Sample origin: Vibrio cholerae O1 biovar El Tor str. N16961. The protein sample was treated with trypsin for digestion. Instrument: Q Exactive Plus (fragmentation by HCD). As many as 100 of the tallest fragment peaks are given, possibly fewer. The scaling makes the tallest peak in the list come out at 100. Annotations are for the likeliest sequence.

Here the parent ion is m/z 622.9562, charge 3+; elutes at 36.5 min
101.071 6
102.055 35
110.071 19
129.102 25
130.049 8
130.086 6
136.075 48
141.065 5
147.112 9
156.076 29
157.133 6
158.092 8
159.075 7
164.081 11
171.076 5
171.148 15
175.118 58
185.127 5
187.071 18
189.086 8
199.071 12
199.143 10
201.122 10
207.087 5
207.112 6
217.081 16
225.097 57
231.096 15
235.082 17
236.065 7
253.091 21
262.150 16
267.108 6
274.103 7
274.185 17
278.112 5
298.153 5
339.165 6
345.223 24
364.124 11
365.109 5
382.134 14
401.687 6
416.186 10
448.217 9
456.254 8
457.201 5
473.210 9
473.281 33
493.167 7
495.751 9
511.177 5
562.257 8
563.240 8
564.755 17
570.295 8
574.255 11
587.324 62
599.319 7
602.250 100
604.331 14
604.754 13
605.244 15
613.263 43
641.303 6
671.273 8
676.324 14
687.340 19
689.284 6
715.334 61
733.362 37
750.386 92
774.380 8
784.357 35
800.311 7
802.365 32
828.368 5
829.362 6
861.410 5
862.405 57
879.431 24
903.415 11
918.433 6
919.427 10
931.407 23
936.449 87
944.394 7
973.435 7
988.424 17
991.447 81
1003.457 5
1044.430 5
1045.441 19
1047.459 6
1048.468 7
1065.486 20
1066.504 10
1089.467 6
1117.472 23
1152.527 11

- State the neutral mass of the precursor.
  First m/z − 1.00728, then × 3: 1865.847 Da.

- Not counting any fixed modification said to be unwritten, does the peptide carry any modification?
  Yes, it has deamidation on N4.

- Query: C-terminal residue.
  R (arginine).

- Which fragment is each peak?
  175.118  y1 +R
274.185  y2 +V
345.223  y3 +A
473.281  y4 +Q
587.324  y5 +N
750.386  y6 +Y
879.431  y7 +E
936.449  y8 +G
1065.486  y9 +E
1152.527  y10 +S
416.186  b4
473.210  b5 +G
602.250  b6 +E
715.334  b7 +L
802.365  b8 +S
401.687  b8²⁺
931.407  b9 +E
988.424  b10 +G
1117.472  b11 +E
158.092  y1-NH3
456.254  y4-NH3
570.295  y5-NH3
733.362  y6-NH3
861.410  y7-H2O
862.405  y7-NH3
918.433  y8-H2O
919.427  y8-NH3
1048.468  y9-NH3
784.357  b8-H2O
457.201  b9-H2O²⁺
689.284  b13-NH3²⁺
574.255  a6
687.340  a7
903.415  a9
159.075  int. GE-CO
187.071  int. GE
189.086  int. SE-CO
199.071  int. SE-H2O
201.122  int. LS
217.081  int. SE
274.103  int. SEG
278.112  int. YN
101.071  imm. Q
102.055  imm. E
136.075  imm. Y

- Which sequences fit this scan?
  SRGN[Deamidated]GELSEGEYNQAVR - 95%